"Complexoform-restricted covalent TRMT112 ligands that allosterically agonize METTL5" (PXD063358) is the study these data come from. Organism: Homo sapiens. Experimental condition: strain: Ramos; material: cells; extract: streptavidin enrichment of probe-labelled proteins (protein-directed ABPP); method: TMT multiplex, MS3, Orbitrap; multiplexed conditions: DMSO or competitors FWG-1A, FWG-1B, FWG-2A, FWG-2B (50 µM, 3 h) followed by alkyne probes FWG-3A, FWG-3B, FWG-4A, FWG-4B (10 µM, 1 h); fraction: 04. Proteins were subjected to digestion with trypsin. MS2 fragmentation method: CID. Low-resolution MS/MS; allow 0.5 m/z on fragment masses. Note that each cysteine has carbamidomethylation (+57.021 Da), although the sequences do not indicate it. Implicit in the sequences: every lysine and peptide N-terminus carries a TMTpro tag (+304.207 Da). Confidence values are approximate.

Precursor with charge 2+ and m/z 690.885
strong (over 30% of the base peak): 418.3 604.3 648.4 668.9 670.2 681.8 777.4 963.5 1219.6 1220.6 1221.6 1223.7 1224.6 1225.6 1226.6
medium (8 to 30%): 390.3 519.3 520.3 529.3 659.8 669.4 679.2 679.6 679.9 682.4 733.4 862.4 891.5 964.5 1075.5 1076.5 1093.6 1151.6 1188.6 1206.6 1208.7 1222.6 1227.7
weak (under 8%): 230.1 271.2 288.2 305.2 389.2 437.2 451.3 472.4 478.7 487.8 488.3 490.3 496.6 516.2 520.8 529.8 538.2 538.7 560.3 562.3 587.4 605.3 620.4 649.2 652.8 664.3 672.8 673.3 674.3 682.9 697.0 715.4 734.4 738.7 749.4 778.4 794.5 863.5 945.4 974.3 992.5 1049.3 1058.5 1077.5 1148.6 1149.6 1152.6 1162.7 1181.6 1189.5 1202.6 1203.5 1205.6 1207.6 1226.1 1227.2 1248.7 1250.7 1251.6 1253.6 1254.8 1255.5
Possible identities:
  LTEENTTLR [0.99]
Chemical formula: C52[13C]7H102N14[15N]2O21
Bonds covered: 8 of 8
Protein: Retrotransposon-derived protein PEG10 (PEG10, Q86TG7)
Residues: 37-45
Organism: Homo sapiens
Precursor neutral mass: 1379.755 Da
Annotated peaks:
* 963.5 = y8
* 604.3 = y5
* 777.4 = b4
* 681.8 = p-H2O++
* 418.3 = b1
* 648.4 = b3
* 733.4 = y6
* 964.5 = y8 M+1
* 1206.6 = b8
* 1076.5 = b7-NH3
* 519.3 = b2
* 1093.6 = b7
* 390.3 = a1
* 891.5 = b5
* 862.4 = y7
* 1188.6 = b8-H2O
* 1075.5 = b7-H2O
* 992.5 = b6
* 1207.6 = b8 M+1
* 605.3 = y5 M+1
* 734.4 = y6 M+1
* 778.4 = b4 M+1
* 649.2 = b3 M+1
* 1077.5 = b7-NH3 M+1
* 389.2 = y3
* 620.4 = a3
* 490.3 = y4
* 1189.5 = b8-H2O M+1
* 288.2 = y2
* 587.4 = y5-NH3
* 472.4 = y4-H2O
* 271.2 = y2-NH3
* 945.4 = y8-H2O
* 715.4 = y6-H2O